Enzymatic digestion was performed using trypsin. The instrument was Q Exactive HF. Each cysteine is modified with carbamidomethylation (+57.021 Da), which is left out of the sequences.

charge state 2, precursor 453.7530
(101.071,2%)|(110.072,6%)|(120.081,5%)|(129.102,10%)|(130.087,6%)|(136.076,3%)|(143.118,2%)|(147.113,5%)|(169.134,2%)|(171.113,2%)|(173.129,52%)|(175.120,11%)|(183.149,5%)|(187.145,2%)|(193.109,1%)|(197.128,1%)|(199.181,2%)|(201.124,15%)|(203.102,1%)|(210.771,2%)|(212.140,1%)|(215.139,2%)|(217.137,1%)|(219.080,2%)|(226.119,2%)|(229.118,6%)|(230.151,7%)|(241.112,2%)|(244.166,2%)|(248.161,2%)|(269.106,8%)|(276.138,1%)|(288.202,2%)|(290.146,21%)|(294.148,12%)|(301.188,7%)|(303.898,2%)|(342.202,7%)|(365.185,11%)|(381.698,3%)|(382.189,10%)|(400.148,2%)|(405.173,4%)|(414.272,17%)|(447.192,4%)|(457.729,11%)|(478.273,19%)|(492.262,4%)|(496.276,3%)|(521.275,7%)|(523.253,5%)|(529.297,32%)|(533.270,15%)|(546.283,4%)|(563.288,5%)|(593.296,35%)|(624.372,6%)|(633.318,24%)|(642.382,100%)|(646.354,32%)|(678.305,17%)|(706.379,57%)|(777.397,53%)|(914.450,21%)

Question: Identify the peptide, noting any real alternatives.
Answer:
#1 TVIDLAM(+15.99)K 99%

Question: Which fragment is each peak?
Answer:
y1-H2O 129.102
y1-NH3 130.087
y1 147.113
a2 173.129
b2 201.124
y2-CH4SO 230.151
y2-H2O 276.138
y2 294.148
y3-CH4SO 301.188
internal IDL 342.202
y3 365.185
y4-CH4SO 414.272
internal DLAM(+15.99) 447.192
y4 478.273
y5-CH4SO 529.297
y5 593.296
y6-CH4SO 642.382
y6 706.379

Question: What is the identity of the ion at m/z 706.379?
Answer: The peak at m/z 706.379 is assigned to y6, which represents the last 6 residues (IDLAMK), charge 1+.

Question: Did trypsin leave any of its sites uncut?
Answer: No site was missed.

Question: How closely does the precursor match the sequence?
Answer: Against the calculated m/z of 453.7519, the error is +2.5 ppm.